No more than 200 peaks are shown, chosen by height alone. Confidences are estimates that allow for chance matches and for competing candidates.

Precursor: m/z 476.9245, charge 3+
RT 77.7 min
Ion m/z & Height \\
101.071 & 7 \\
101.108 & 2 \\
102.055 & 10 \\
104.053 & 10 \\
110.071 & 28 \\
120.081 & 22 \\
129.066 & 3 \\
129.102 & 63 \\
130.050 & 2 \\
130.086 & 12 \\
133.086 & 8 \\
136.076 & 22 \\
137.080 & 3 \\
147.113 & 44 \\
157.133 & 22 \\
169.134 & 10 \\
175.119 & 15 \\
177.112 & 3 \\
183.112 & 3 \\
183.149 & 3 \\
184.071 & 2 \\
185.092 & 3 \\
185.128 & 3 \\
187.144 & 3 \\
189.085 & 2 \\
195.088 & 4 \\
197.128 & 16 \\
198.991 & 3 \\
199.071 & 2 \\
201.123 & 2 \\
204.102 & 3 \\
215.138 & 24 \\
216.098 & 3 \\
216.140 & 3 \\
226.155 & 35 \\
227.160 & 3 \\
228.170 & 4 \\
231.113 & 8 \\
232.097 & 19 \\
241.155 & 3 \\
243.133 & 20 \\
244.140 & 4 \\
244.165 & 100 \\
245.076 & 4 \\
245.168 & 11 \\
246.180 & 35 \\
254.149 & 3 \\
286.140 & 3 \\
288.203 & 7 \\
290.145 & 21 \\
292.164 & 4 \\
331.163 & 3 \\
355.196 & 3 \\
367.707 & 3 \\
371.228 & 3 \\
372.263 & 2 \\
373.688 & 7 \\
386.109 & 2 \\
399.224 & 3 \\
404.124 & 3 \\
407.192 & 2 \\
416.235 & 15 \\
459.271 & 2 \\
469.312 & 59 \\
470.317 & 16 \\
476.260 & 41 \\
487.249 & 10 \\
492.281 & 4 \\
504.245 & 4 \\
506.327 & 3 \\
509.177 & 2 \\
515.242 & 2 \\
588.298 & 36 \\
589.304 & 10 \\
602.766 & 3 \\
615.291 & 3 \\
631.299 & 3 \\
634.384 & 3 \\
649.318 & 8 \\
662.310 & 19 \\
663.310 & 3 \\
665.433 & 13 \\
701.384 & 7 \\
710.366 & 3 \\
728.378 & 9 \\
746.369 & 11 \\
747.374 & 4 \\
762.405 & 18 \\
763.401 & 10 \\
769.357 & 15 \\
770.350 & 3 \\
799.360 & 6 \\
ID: LKELDELTNEPK
Est. probability: 98%
Chemical formula: C62H105N15O23 | Explained intensity: 36% | Bond coverage: 6 of 11 | Taxon: Saccharomyces cerevisiae | Measured neutral mass: 1427.752 Da | Residues whose order the peaks leave open: L1-E3, L4-E6, N9-E10
Annotation: 101.108 [K immonium], 102.055 [E immonium], 129.102 [y1-H2O], 130.086 [y1-NH3], 147.113 [y1], 177.112 [b3-H2O++], 226.155 [y2-H2O], 227.160 [y2-H2O 13C], 244.165 [y2], 245.168 [y2 13C], 286.140 [y5-NH3++], 355.196 [y3-H2O], 371.228 [b3], 487.249 [y4], 588.298 [y5], 589.304 [y5 13C], 701.384 [y6], 710.366 [b6-H2O], 728.378 [b6]

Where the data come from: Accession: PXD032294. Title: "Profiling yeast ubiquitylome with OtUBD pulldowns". Species sampled: Saccharomyces cerevisiae. Recorded for this sample: material: whole cell lysate, affinity pulldown eluate; medium: YPD; time: mid-exponential phase. The sample was digested using trypsin. Spectra from Q Exactive.